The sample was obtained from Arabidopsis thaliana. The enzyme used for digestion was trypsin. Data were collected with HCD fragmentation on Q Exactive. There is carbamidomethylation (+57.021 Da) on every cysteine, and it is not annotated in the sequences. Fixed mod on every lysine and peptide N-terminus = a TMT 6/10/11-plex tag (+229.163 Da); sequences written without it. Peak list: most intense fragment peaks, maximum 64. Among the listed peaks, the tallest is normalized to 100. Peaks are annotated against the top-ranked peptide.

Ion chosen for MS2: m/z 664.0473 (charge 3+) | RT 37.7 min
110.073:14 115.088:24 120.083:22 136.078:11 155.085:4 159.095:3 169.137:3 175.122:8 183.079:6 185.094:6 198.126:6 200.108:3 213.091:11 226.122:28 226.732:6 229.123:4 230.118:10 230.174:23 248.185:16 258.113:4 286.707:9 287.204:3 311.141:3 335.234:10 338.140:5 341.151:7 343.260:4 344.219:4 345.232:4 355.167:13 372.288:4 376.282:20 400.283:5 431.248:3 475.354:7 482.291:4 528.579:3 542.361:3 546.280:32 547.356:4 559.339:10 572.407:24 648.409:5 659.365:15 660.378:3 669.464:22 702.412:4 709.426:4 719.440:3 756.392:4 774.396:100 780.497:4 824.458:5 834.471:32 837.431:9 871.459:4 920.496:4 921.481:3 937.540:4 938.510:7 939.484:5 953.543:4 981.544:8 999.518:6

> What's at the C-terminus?
Residue: lysine (K).

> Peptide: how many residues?
It contains 14 residues.

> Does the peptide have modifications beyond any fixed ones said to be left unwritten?
Nope.

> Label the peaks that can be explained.
ion	m/z
y1+	376.282
y2+	475.354
y3+	572.407
y3++	286.707
y4+	669.464
y4++	335.234
b2+	400.283
b3+	547.356
b4+	648.409
b5+	719.440
b6+	834.471
b7+	981.544
y5-NH3+	780.497
a2+	372.288
a7+	953.543
int PDQ	341.151
imm. F	120.083
whole tag	230.174
y3++ M+1	287.204

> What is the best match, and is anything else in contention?
GIFTADFPDQPPVK (confident)

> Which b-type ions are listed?
b2, b3, b4, b5, b6 and b7.